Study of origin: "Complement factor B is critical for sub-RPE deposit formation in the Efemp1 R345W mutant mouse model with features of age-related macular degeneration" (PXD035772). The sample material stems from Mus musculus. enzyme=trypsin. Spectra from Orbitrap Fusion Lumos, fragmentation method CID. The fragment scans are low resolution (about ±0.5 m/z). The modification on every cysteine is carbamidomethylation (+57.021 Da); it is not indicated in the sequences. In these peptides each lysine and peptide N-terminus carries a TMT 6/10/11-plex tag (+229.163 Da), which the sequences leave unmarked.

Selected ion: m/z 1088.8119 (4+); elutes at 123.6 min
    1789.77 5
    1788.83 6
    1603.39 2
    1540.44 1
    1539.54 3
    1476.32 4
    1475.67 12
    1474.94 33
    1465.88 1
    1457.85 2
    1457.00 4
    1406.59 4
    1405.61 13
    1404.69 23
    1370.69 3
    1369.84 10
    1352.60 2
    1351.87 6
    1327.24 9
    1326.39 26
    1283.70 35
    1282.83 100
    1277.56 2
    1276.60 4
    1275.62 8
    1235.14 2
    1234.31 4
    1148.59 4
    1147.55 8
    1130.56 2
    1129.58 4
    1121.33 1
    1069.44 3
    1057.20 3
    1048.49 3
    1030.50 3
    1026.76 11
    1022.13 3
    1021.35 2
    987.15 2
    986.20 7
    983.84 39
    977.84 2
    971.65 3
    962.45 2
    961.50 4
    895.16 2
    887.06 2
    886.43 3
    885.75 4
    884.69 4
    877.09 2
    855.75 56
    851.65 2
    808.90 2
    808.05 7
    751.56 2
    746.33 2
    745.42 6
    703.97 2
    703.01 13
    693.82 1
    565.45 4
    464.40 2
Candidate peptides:
1. EVSTVSESVQEPLSSPPQEAAPEEEQSQSEPPKK (90%)
Mods: only the fixed ones
Monoisotopic mass: 4351.2163 Da
Error: +0.5 ppm
Share of listed intensity explained: 74%
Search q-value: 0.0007
From protein: Myomesin-1 (Myom1, Q62234)
Organism: Mus musculus
Precursor neutral mass: 4351.218 Da
Order not shown by the fragments: E1-V5, S6-E7, P12-L13, P17-E19, P22-E30, P31-K34
Assignments:
1282.83 → y19++
855.75 → y19+++
983.84 → y23+++
1474.94 → y23++
1326.39 → y20++
1404.69 → b11
703.01 → b11++
1405.61 → b11 iso1
1026.76 → y24+++
1369.84 → y21++
1147.55 → b9
1275.62 → b10
986.20 → y13++
745.42 → b5
1788.83 → b15
1789.77 → b15 iso1
1234.31 → y18++
1148.59 → b9 iso1
1129.58 → b9-H2O
961.50 → b7
1276.60 → b10 iso1
1539.54 → y24++
1030.50 → b8-H2O
1057.20 → y15++
1048.49 → b8
746.33 → b5 iso1
464.40 → y4++
1130.56 → b9-H2O iso1
962.45 → b7 iso1